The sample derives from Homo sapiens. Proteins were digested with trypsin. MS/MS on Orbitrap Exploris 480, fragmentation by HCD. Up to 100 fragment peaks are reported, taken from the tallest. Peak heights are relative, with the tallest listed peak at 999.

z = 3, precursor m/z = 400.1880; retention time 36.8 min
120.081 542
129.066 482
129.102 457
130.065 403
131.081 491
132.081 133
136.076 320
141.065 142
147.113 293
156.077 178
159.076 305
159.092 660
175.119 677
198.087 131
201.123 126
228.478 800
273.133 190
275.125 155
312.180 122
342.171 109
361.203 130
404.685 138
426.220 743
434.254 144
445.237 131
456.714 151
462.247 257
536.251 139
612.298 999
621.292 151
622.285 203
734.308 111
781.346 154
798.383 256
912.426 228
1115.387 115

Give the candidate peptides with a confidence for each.
GASANWWNHR
Estimated confidence: 0.99
Close rivals: none close

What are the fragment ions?
129.07 -> b2, 131.08 -> internal-AS-CO, 141.07 -> internal-AS-H2O, 159.08 -> internal-AS, 159.09 -> W immonium, 175.12 -> y1, 198.09 -> b3-H2O, 312.18 -> y2, 426.22 -> y3, 456.71 -> y6++, 612.30 -> y4, 781.35 -> y5-NH3, 798.38 -> y5, 912.43 -> y6

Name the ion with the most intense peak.
At m/z 612.298 the ion is y4, which denotes the last 4 residues (WNHR), charge 1+.

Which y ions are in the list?
y1, y2, y3, y4, y5 and y6.

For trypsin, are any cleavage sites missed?
It has none.